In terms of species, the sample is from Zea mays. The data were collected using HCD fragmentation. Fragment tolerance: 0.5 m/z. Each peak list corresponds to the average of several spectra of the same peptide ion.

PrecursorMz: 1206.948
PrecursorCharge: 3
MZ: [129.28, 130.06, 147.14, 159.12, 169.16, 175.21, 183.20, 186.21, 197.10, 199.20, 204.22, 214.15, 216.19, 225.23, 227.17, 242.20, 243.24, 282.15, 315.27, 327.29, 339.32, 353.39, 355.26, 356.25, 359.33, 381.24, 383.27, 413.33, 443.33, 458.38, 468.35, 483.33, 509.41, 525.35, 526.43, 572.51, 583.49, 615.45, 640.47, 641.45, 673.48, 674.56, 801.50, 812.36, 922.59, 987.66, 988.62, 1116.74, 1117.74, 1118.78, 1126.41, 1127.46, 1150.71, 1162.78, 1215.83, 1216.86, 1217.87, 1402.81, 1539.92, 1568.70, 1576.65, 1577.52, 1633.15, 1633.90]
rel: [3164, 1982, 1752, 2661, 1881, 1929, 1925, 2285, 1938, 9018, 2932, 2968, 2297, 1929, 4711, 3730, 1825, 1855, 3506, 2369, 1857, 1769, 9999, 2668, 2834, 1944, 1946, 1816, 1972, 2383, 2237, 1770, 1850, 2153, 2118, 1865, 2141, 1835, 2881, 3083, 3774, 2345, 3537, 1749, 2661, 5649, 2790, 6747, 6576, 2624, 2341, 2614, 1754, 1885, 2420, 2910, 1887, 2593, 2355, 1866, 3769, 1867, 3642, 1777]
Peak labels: 147.14 -> y1 +K, 359.33 -> y3 +LV, 458.38 -> y4 +V, 572.51 -> y5 +N, 673.48 -> y6 +T, 801.50 -> y7 +Q, 987.66 -> y8 +W, 1116.74 -> y9 +E, 1215.83 -> y10 +V, 1576.65 -> y27++, 1633.15 -> y28++ +L, 227.17 -> b2 +LI, 355.26 -> b3 +Q, 468.35 -> b4 +L, 525.35 -> b5 +G, 129.28 -> y1-H2O, 1150.71 -> b11-H2O, 199.20 -> a2, 327.29 -> a3, 159.12 -> imm W, 356.25 -> b3 iso1, 988.62 -> y8 iso1
Top candidate: LIQLGNSNNTIQAHLQENNDWVEWQTNVLVK (confidence 90%)
PTMs: none; Theoretical neutral mass: 3617.8227 Da